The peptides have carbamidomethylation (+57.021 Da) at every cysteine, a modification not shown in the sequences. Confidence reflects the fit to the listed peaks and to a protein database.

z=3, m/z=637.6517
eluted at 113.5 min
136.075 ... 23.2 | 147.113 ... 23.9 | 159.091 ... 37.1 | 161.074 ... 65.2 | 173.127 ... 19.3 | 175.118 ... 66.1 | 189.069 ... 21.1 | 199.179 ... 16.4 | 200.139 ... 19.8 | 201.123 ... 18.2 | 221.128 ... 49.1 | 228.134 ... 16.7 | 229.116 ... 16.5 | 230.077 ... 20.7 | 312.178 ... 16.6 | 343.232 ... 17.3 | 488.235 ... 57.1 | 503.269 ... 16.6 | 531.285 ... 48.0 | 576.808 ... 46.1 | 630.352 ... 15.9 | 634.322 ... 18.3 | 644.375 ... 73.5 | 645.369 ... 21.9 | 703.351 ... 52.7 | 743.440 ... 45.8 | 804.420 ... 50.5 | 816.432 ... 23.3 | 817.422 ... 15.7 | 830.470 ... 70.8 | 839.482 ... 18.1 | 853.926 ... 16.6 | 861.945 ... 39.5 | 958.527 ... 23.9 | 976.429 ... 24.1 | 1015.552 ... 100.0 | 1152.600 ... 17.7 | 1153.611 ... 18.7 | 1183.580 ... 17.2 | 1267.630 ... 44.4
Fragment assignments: 1015.55 y9; 644.38 y5; 830.47 y7; 175.12 y1; 161.07 a2; 804.42 y14(2+); 531.29 y4; 576.81 y10(2+); 743.44 y6; 1267.63 y11; 861.95 y15(2+); 958.53 y8; 189.07 b2; 230.08 internal DN; 200.14 internal NL-CO; 1153.61 y10+i; 634.32 y11(2+); 201.12 internal LD-CO; 1152.60 y10; 228.13 internal NL; 229.12 internal LD
Sequence: GMDNLLDHGQSVLENLR [0.99]
PTMs: none | Mass error: +0.9 ppm | Explained intensity: 64% | Bonds covered: 11 of 16 | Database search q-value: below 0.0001 | Source protein: GOSR2 (MEDL_5127, A0A8S3Q6C9) | Residues: 137-153 | Organism: Mytilus edulis | Measured neutral mass: 1909.933 Da

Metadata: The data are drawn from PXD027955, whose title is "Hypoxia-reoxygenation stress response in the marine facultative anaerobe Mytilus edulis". This sample is of Mytilus edulis origin. Sample details: material: digestive gland mitochondria; extract: phosphoprotein enrichment; treatment: hypoxia-reoxygenation (10 min anoxia, 15 min reoxygenation). The peptides result from digestion with trypsin. Instrument of acquisition: Q Exactive.